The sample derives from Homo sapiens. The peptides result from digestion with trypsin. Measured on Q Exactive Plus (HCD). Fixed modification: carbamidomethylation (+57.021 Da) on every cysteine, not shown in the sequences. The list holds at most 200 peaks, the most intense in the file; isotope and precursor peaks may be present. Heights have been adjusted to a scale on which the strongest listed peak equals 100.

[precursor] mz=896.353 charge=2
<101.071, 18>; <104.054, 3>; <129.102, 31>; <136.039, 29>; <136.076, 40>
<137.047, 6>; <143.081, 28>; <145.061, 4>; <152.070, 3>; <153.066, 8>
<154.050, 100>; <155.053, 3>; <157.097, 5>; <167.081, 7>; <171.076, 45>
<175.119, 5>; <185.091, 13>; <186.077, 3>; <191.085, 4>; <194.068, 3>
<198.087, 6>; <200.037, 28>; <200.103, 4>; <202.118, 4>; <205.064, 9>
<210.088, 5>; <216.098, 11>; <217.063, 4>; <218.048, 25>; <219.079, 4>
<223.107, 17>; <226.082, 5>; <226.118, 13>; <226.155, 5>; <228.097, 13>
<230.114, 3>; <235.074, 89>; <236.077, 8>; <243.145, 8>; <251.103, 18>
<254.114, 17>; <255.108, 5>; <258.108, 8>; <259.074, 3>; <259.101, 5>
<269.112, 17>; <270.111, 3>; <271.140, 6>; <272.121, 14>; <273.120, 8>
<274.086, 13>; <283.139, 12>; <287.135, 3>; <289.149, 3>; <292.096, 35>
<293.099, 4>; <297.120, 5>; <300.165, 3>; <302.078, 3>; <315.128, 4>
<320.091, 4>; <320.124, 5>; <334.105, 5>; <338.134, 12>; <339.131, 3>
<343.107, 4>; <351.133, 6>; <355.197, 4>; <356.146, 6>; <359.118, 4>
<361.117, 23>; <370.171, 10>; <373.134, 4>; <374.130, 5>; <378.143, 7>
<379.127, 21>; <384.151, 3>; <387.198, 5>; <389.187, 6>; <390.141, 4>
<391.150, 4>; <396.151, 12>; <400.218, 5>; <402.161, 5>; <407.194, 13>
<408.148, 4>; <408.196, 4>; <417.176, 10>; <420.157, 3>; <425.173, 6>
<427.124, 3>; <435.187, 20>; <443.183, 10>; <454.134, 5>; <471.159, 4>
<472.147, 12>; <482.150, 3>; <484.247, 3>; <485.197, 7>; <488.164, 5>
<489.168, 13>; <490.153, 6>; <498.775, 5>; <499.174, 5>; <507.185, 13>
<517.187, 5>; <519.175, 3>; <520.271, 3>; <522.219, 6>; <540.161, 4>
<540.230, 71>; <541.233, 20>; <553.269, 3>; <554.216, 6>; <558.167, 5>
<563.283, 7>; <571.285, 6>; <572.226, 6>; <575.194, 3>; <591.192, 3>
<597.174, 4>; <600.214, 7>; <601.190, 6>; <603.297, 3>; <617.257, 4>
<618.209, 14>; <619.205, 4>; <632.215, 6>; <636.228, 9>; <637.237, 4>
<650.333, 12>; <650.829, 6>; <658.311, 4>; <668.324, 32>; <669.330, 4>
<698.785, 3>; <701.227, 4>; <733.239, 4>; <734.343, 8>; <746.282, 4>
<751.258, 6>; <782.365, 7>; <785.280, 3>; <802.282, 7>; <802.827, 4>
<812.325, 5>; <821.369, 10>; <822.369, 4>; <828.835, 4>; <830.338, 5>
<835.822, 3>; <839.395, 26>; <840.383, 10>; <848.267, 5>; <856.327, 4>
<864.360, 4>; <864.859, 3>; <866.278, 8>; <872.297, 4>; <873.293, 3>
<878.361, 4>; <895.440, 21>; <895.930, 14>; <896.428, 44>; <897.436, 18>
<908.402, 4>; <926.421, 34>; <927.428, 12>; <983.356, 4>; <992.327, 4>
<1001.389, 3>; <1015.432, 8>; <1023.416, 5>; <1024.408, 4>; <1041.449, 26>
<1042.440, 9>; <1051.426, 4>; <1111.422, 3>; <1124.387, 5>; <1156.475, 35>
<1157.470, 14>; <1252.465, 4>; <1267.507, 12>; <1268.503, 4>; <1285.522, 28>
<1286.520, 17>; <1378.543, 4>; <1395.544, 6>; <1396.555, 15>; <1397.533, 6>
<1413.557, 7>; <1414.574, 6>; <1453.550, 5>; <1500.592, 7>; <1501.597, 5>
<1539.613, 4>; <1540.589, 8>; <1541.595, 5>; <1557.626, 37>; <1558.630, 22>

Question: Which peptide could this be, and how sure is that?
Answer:
* SM(ox)GSQEDDSGNKPSSYS (0.99)

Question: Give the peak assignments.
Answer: 101.071 [immonium Q], 104.054 [immonium M], 136.076 [immonium Y], 145.061 [int. GS], 157.097 [int. PS-CO], 167.081 [int. PS-H2O], 171.076 [b(2)-CH4SO], 185.091 [int. PS], 198.087 [int. SQ-H2O], 205.064 [int. M(ox)G], 216.098 [int. SQ], 217.063 [b(2)-H2O], 226.155 [int. KP], 228.097 [b(3)-CH4SO], 230.114 [int. QE-CO], 235.074 [b(2)], 236.077 [b(2) isotope], 243.145 [int. NK], 251.103 [y(2)-H2O], 255.108 [int. GSQ-H2O], 258.108 [int. QE], 259.101 [int. SGN], 269.112 [y(2)], 273.120 [int. GSQ], 274.086 [b(3)-H2O], 292.096 [b(3)], 293.099 [b(3) isotope], 300.165 [int. GNK], 315.128 [b(4)-CH4SO], 338.134 [y(3)-H2O], 351.133 [a(4)], 356.146 [y(3)], 361.117 [b(4)-H2O], 373.134 [int. QED], 374.130 [int. DSGN], 379.127 [b(4)], 387.198 [int. SGNK], 400.218 [int. KPSS], 402.161 [int. GSQE], 420.157 [int. M(ox)GSQ], 425.173 [y(4)-H2O], 435.187 [int. PSSY], 443.183 [y(4)], 488.164 [int. QEDD], 489.168 [b(5)-H2O], 490.153 [b(5)-NH3], 507.185 [b(5)], 522.219 [y(5)-H2O], 540.230 [y(5)], 541.233 [y(5) isotope], 618.209 [b(6)-H2O], 619.205 [b(6)-NH3], 636.228 [b(6)], 637.237 [b(6) isotope], 668.324 [y(6)], 669.330 [y(6) isotope], 698.785 [y(13)-NH3²⁺], 733.239 [b(7)-H2O], 751.258 [b(7)], 782.365 [y(7)], 802.282 [b(8)-CH4SO], 821.369 [y(8)-H2O], 822.369 [y(8)-H2O isotope], 839.395 [y(8)], 848.267 [b(8)-H2O], 866.278 [b(8)], 908.402 [y(9)-H2O], 926.421 [y(9)], 927.428 [y(9) isotope], 992.327 [b(10)-H2O], 1041.449 [y(10)], 1124.387 [b(11)], 1156.475 [y(11)], 1157.470 [y(11) isotope], 1252.465 [b(12)], 1267.507 [y(12)-H2O], 1268.503 [y(12)-H2O isotope], 1285.522 [y(12)], 1286.520 [y(12) isotope], 1395.544 [y(13)-H2O], 1396.555 [y(13)-NH3], 1413.557 [y(13)], 1500.592 [y(14)], 1501.597 [y(14) isotope], 1539.613 [y(15)-H2O], 1540.589 [y(15)-NH3], 1541.595 [y(15)-NH3 isotope], 1557.626 [y(15)], 1558.630 [y(15) isotope]